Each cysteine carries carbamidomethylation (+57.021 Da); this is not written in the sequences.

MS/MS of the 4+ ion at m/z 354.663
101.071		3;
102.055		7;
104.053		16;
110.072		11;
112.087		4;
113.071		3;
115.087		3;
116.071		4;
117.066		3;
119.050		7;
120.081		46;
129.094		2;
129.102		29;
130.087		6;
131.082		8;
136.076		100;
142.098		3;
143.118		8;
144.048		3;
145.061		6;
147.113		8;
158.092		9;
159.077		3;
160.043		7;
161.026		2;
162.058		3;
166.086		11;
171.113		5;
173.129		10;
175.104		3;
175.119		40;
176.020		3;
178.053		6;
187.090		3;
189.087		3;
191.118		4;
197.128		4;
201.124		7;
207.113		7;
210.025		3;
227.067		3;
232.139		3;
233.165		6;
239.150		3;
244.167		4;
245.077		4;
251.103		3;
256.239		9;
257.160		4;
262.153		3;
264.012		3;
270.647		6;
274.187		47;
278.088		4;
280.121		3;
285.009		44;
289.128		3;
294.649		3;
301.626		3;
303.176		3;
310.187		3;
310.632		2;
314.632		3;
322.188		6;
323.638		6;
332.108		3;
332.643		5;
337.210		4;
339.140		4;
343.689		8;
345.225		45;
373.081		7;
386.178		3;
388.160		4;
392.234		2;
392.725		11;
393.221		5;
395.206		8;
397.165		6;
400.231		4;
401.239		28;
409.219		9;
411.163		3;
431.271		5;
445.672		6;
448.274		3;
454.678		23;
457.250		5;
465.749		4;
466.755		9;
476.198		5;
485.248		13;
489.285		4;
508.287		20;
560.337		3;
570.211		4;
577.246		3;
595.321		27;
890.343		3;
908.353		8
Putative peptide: SGGHHTSEDYAVR [99%]
Formula: C58H86N20O22; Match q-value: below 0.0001; Order not fixed by the main ion series: S1-G2, G3-H4
Peak identities:
* 102.055 = Imm-E
* 110.072 = Imm-H
* 112.087 = Imm-R-NH3
* 117.066 = a2
* 136.076 = Imm-Y
* 143.118 = int(AV-CO)
* 145.061 = b2
* 158.092 = y1-NH3
* 171.113 = int(AV)
* 175.119 = y1
* 189.087 = int(TS)
* 227.067 = int(ED-H2O)
* 245.077 = int(ED)
* 257.160 = y2-NH3
* 274.187 = y2
* 280.121 = b6-H2O 2+
* 289.128 = b6 2+
* 323.638 = b7-H2O 2+
* 332.108 = int(SED)
* 332.643 = b7 2+
* 339.140 = b4
* 345.225 = y3
* 388.160 = b8-H2O 2+
* 397.165 = b8 2+
* 445.672 = b9-H2O 2+
* 454.678 = b9 2+
* 476.198 = b5
* 508.287 = y4
* 577.246 = b6
* 890.343 = b9-H2O
* 908.353 = b9

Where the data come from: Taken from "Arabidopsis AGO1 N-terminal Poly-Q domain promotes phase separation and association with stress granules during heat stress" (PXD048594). Biological source: Arabidopsis thaliana. Digestion was done with trypsin. The mass spectrometer used for acquisition was Q Exactive Plus.